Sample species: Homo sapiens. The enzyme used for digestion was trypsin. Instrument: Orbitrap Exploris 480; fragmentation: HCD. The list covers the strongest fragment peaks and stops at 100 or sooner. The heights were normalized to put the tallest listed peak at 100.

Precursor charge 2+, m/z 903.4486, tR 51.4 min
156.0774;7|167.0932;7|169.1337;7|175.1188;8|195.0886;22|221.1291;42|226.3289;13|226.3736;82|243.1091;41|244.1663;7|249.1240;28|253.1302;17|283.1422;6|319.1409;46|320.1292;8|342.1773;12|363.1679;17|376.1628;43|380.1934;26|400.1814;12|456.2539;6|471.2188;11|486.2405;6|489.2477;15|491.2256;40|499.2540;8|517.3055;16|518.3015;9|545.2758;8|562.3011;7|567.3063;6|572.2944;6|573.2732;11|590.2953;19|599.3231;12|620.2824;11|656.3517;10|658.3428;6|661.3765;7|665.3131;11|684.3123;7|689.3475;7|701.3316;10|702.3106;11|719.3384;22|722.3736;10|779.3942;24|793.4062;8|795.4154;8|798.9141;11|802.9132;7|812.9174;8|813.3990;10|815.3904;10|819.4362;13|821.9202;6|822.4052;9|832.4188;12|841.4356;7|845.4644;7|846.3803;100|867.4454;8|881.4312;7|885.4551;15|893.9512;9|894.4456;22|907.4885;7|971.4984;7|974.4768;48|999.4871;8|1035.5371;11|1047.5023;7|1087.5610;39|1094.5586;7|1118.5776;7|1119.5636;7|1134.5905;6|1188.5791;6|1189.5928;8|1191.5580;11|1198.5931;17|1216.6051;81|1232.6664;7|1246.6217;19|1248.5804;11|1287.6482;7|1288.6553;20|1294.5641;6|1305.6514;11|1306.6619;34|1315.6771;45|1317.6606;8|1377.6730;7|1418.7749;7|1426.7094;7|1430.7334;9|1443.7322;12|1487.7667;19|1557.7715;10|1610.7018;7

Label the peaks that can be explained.
319.14 = y2; 376.16 = y3; 489.25 = y4; 620.28 = y5; 846.38 = y7; 974.48 = y8; 1087.56 = y9; 1216.61 = y10; 1315.68 = y11; 658.34 = y11++; 1443.73 = y12; 722.37 = y12++; 1557.77 = y13; 779.39 = y13++; 249.12 = b2; 363.17 = b3; 491.23 = b4; 590.30 = b5; 719.34 = b6; 832.42 = b7; 1317.66 = b11; 1430.73 = b12; 1487.77 = b13; 812.92 = b14++; 1198.59 = y10-H2O; 1426.71 = y12-NH3; 573.27 = b5-NH3; 701.33 = b6-H2O; 702.31 = b6-NH3; 815.39 = b7-NH3; 221.13 = a2; 562.30 = a5; 894.45 = p-H2O++; 167.09 = internal-GH-CO; 195.09 = internal-GH; 243.11 = internal-NQ; 342.18 = internal-NQV; 471.22 = internal-NQVE; 486.24 = internal-KPEM; 665.31 = internal-PEMIGH

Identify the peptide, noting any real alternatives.
TFNQVEIKPEMIGHY
Confidence: 99%
Other possibilities: none

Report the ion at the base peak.
m/z: 846.3803 | Ion: y7 | Description: the last 7 residues (PEMIGHY), charge 1+

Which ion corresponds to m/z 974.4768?
Ion y8 is the peak at m/z 974.4768: the last 8 residues (KPEMIGHY), charge 1+.